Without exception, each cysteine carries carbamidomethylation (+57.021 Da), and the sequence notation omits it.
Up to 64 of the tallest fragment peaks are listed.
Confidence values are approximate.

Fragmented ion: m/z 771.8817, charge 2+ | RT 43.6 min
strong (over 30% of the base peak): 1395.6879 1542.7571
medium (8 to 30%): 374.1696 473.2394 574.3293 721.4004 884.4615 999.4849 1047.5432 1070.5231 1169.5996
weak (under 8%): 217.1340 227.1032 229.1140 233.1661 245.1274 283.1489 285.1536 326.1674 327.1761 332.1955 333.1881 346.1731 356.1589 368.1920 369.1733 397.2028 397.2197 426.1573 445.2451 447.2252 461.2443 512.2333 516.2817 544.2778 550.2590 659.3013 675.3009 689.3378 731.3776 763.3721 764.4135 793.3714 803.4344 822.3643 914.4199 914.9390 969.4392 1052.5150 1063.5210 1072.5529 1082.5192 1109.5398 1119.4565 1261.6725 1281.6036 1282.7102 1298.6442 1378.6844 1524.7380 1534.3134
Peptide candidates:
- FPEVADYFLQSAR, 0.99
Elemental formula: C72H103N17O21
Monoisotopic mass: 1541.7514 Da
Error: -1.7 ppm
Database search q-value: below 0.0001
Taxon: Caulobacter vibrioides
Neutral mass: 1541.749 Da
Stretches of unproven order: S11-R13
Fragment assignments: 333.1881 is y3, 461.2443 is y4, 574.3293 is y5, 721.4004 is y6, 884.4615 is y7, 999.4849 is y8, 1070.5231 is y9, 1169.5996 is y10, 1298.6442 is y11, 1395.6879 is y12, 245.1274 is b2, 374.1696 is b3, 473.2394 is b4, 544.2778 is b5, 659.3013 is b6, 822.3643 is b7, 969.4392 is b8, 1082.5192 is b9, 1052.5150 is y9-H2O, 1281.6036 is y11-NH3, 689.3378 is y12-H2O++, 356.1589 is b3-H2O, 217.1340 is a2, 346.1731 is a3, 445.2451 is a4, 516.2817 is a5, 763.3721 is prec-NH3++, 1542.7571 is prec, 227.1032 is int(PE), 512.2333 is int(PEVAD), 675.3009 is int(PEVADY)

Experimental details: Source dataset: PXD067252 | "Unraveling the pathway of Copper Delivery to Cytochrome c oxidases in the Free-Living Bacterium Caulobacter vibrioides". Sample organism: Caulobacter vibrioides NA1000. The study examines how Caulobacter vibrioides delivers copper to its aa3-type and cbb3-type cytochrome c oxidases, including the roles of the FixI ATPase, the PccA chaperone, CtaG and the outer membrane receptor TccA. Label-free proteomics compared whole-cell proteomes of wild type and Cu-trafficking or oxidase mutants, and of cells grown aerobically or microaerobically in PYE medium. Sample details: strain: NA1000; material: whole cells. Proteolysis was carried out with trypsin. The mass spectrometer was timsTOF Pro.